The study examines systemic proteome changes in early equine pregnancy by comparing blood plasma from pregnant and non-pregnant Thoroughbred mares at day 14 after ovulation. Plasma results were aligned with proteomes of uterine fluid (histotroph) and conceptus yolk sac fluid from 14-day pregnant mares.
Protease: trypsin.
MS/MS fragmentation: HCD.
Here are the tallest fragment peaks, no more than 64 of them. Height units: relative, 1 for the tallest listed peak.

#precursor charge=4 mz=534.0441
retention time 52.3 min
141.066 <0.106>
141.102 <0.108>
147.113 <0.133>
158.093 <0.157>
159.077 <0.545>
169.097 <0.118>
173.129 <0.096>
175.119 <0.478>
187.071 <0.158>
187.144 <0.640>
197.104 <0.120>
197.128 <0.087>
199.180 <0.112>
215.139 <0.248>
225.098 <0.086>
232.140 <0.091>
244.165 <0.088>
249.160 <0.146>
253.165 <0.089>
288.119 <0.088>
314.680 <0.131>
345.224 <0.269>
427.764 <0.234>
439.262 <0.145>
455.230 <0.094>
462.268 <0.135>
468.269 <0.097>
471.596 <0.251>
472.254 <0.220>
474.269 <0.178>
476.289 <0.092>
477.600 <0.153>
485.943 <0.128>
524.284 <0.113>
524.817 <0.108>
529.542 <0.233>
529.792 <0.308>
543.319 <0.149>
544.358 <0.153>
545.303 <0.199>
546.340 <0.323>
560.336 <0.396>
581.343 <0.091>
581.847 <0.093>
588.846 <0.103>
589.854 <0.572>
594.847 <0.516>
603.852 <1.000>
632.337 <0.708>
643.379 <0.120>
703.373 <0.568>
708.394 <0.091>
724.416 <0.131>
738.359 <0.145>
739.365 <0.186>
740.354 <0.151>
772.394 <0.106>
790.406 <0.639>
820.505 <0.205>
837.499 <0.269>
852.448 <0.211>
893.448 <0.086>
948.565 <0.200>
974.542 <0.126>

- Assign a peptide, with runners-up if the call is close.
  LRSDRLLPPASHSASAELGR (high)

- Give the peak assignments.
  141.066 (AS-18 internal); 141.102 (PA-28 internal); 158.093 (y1-17); 159.077 (AS internal); 169.097 (PA internal); 175.119 (y1); 197.104 (SH-28 internal); 225.098 (SH internal); 232.140 (y2); 253.165 (b2-17); 288.119 (SAE internal); 314.680 (b5^2+); 345.224 (y3); 427.764 (b7^2+); 472.254 (b4); 474.269 (y4); 476.289 (b8^2+); 477.600 (b13^3+); 524.817 (b9^2+); 529.542 (parent-18^4+); 529.792 (parent-17^4+); 545.303 (y5); 560.336 (b10^2+); 594.847 (b11-18^2+); 603.852 (b11^2+); 632.337 (y6); 703.373 (y7); 724.416 (b6-17); 772.394 (y8-18); 790.406 (y8); 837.499 (b7-17)

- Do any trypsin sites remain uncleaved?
  2, namely after R2 and R5.

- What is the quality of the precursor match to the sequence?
  The error is +1.1 ppm relative to the theoretical m/z of 534.0435.

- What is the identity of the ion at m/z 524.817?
  m/z 524.817 = b9^2+; the first 9 residues (LRSDRLLPP), charge 2+.

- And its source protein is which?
  Stathmin domain containing 1 (STMND1, A0A9L0RHE9), residues 271 to 290.